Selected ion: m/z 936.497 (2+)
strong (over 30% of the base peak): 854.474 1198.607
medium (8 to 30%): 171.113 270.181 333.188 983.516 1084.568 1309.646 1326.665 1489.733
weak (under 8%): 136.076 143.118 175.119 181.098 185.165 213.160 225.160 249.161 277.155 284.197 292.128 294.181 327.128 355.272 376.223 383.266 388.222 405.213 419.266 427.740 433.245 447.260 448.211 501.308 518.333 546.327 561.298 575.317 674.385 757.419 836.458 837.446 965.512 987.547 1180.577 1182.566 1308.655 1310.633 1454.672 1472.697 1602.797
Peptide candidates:
1. VAVLYQNTEPPVIDGTR (99%)
Chemical formula: C83H134N22O27 | Calculated monoisotopic mass: 1870.9789 Da | Backbone bonds with an ion: 13 of 16 | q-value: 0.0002 | Observed mass: 1870.979 Da | Order not fixed by the main ion series: V1-A2, P11-V12, G15-T16
Fragment ions: Imm-Y (136.076), a2 (143.118), b2 (171.113), y1 (175.119), internal VL-28 (185.165), internal VL (213.160), internal LY-28 (249.161), b3 (270.181), internal LY (277.155), internal AVL (284.197), internal YQ (292.128), internal PPV (294.181), y3 (333.188), a4 (355.272), internal VLY (376.223), b4 (383.266), internal LYQ (405.213), y8^2+ (427.740), internal AVLY (447.260), y4 (448.211), a5 (518.333), b5 (546.327), y5 (561.298), b6 (674.385), y7 (757.419), y8-18 (836.458), y8-17 (837.446), y8 (854.474), y9-18 (965.512), y9 (983.516), y10 (1084.568), y11 (1198.607), y12-18 (1308.655), y12-17 (1309.646), y12 (1326.665), y13-17 (1472.697), y13 (1489.733), y14 (1602.797)

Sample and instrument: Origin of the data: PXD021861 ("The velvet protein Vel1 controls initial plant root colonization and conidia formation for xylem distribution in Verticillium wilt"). Organism: Verticillium dahliae JR2. Enzymatic digestion was performed using trypsin. Run on Q Exactive HF. Processing: isotope clusters collapsed and converted to charge 1; other peaks left as measured.